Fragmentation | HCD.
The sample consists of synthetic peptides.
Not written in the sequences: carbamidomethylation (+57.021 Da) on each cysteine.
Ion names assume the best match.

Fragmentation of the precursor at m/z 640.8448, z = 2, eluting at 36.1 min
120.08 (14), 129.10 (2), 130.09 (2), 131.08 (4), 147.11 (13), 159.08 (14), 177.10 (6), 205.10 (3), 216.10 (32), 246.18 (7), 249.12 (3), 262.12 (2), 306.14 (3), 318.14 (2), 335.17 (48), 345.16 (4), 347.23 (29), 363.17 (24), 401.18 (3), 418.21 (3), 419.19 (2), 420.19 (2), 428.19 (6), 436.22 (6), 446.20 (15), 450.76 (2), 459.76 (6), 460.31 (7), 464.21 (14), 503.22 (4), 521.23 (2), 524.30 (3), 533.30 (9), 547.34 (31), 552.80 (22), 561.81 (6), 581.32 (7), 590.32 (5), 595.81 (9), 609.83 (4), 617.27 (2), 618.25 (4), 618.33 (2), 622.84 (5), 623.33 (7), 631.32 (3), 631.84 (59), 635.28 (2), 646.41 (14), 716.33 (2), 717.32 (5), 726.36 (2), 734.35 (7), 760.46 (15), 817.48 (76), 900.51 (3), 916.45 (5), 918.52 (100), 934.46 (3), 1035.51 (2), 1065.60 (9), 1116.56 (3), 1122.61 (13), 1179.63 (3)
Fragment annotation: 147.11: y1 +K, 246.18: y2 +V, 347.23: y3 +T, 460.31: y4 +I, 547.34: y5 +S, 646.41: y6 +V, 760.46: y7 +N, 817.48: y8 +G, 918.52: y9 +T, 459.76: y9^2, 1065.60: y10 +F, 533.30: y10^2, 1122.61: y11 +G, 561.81: y11^2, 1179.63: y12 +G, 590.32: y12^2, 159.08: b2 +TG, 216.10: b3 +G, 363.17: b4 +F, 464.21: b5 +T, 521.23: b6 +G, 635.28: b7 +N, 734.35: b8 +V, 934.46: b10 +SI, 1035.51: b11 +T, 129.10: y1-18, 130.09: y1-17, 900.51: y9-18, 450.76: y9-18^2, 524.30: y10-18^2, 552.80: y11-18^2, 581.32: y12-18^2, 345.16: b4-18, 446.20: b5-18, 503.22: b6-18, 617.27: b7-18, 618.25: b7-17, 716.33: b8-18, 717.32: b8-17, 916.45: b10-18, 1116.56: b12-18, 131.08: a2, 335.17: a4, 436.22: a5, 631.84: parent-18^2, 177.10: int. GF-28, 205.10: int. GF, 249.12: int. FT, 262.12: int. GGF, 306.14: int. GFT, 420.19: int. FTGN, 120.08: imm F
Leading candidate: TGGFTGNVSITVK
Reliability: confident, 99%
Alternative assignments: -
PTMs: none; Formula: C56H93N15O19; Error: -1.7 ppm; Share of listed intensity explained: 93%; Precursor neutral mass: 1279.675 Da; Order not shown by the fragments: none